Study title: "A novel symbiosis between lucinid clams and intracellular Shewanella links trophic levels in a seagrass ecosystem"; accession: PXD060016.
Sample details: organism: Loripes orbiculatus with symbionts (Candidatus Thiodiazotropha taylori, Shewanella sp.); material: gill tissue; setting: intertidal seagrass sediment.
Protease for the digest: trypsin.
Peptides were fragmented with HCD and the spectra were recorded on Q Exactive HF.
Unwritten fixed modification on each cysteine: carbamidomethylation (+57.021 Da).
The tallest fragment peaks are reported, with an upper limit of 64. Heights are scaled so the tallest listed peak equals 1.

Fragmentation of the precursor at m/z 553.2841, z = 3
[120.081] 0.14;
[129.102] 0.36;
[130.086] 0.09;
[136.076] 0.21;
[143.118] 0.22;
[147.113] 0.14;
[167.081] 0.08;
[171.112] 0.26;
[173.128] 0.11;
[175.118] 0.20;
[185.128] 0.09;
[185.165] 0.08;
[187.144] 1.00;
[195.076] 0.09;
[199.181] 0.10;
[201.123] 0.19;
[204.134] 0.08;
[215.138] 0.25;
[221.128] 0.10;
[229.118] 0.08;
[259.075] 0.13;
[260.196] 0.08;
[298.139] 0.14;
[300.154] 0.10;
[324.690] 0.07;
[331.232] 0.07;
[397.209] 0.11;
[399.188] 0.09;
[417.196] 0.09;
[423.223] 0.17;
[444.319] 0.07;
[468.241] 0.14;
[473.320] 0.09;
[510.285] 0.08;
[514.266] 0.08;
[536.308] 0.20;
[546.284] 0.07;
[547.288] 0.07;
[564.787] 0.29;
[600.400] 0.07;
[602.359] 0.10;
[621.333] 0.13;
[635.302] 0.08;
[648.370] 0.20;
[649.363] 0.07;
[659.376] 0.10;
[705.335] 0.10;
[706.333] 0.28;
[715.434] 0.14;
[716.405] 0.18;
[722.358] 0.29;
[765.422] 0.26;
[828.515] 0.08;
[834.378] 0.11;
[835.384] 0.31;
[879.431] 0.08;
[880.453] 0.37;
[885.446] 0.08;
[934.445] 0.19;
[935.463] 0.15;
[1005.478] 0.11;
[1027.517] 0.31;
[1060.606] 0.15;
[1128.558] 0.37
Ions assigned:
187.14	a2
1128.56	y9
880.45	y7
1027.52	y8
722.36	y12^2+
564.79	y9^2+
171.11	internal-GL
765.42	y6
215.14	b2
143.12	internal-GL-CO
136.08	imm(Y)
175.12	y1
201.12	internal-SI
120.08	imm(F)
621.33	y10^2+
173.13	internal-SI-CO
602.36	y5
300.15	internal-EGL
417.20	b4
399.19	b4-H2O
473.32	y4
229.12	internal-LD
514.27	y8^2+
547.29	precursor-H2O^3+
ID: TLDSITFDYEGLKR
Reliability: almost certain, 99%
Chemical formula: C74H116N18O25
Calculated mass: 1656.8359 Da
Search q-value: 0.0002
Observed mass: 1656.830 Da
Residues whose order the peaks leave open: T1-L2, D3-S4, G11-K13